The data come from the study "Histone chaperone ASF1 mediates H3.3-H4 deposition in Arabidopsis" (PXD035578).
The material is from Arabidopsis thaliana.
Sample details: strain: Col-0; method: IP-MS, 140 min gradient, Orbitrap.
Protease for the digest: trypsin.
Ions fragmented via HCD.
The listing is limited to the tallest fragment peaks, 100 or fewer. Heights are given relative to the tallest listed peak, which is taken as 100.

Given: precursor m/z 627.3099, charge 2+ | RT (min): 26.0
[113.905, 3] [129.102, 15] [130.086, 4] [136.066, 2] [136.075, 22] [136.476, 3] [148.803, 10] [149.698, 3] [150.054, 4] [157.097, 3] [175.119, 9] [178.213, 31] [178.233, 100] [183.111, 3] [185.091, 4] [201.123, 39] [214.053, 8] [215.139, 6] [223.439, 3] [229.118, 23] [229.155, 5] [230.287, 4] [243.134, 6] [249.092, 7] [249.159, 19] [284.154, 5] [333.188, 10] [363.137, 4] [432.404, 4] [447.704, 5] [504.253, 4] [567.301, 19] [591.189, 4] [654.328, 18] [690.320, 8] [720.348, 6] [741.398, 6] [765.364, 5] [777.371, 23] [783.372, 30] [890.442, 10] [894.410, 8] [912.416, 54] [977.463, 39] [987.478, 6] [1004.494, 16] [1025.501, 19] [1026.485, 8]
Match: DLIEESPHSAR
Match confidence: 99%
Modified residues: none; Formula: C52H84N16O20; Precursor error: +0.4 ppm; Order taken from the database: D1-L2, P7-H8, S9-A10
Assignments:
m/z 912.416: y8
m/z 201.123: a2
m/z 783.372: y7
m/z 229.118: b2
m/z 567.301: y5
m/z 1025.501: y9
m/z 654.328: y6
m/z 333.188: y3
m/z 175.119: y1
m/z 894.410: y8-H2O
m/z 765.364: y7-H2O
m/z 447.704: y8-H2O^2+
m/z 284.154: y5^2+
m/z 504.253: y9-H2O^2+